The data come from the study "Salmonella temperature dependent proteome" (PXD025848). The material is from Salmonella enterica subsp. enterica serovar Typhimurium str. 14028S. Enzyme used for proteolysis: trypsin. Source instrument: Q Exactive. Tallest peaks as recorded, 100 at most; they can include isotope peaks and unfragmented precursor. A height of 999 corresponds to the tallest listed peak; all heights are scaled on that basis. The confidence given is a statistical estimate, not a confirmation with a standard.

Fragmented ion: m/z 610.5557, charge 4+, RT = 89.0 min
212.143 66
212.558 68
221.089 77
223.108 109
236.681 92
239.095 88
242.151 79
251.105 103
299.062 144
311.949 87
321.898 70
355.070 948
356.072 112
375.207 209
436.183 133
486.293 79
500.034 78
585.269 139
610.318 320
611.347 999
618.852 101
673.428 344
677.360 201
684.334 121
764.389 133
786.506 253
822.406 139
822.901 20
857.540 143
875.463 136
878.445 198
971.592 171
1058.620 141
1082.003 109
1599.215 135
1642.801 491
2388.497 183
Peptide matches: {"INDNQVIDGAESRYFDKVPMK": 0.90}
Calculated mass: 2438.1900 Da | Mass error: +1.5 ppm | Neutral mass: 2438.194 Da | Residues the ladder does not order: I1-Q5, G9-V18, P19-K21
Interpreted peaks:
375.207	y3
764.389	y13²⁺
1642.801	y14
878.445	y15²⁺
585.269	b5
684.334	b6